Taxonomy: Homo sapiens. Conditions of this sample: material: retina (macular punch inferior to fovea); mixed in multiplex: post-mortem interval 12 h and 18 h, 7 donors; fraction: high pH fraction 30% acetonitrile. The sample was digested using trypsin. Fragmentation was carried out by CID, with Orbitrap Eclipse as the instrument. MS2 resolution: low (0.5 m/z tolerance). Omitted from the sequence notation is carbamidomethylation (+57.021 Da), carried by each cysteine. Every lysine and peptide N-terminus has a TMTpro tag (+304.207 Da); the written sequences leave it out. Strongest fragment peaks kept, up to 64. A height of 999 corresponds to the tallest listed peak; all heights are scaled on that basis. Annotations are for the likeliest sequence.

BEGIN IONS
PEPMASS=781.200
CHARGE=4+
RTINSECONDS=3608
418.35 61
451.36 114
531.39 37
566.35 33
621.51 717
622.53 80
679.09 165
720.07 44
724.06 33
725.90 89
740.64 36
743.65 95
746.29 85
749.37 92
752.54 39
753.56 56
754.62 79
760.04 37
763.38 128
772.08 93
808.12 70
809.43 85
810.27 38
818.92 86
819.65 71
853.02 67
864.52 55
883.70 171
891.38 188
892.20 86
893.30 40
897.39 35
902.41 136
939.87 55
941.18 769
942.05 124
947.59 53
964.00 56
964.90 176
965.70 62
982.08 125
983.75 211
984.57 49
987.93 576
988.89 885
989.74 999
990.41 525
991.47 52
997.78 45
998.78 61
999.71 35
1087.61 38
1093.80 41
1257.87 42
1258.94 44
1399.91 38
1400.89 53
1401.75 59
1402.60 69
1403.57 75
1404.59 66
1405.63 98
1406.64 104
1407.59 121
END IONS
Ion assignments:
451.36 → y1 +K
566.35 → y2 +D
752.54 → y4 +GE
809.43 → y5 +G
621.51 → y6++ +K
679.09 → y7++ +N(+0.98)
743.65 → y8++ +E
808.12 → y9++ +E
725.90 → y11+++ +QK
902.41 → y16+++
418.35 → b1 +I
531.39 → b2 +I
947.59 → b6
754.62 → b8++ +QK
818.92 → b9++ +E
883.70 → b10++ +E
941.18 → b11++ +N(+0.98)
772.08 → b12+++ +K
891.38 → b16+++
810.27 → y5 13C
Peptide: IISSIEQKEEN(+0.98)KGGEDK
Assignment confidence: 0.99
Molecular formula: C111[13C]28H233N25[15N]8O45
Monoisotopic mass: 3120.7661 Da
Explained intensity: 35%
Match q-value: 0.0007
From protein: 14-3-3 protein epsilon (YWHAE, P62258)
Location: 62-78
Taxon: Homo sapiens
Neutral mass: 3120.771 Da
Residues whose order the peaks leave open: S3-E6, Q7-K8, G14-E15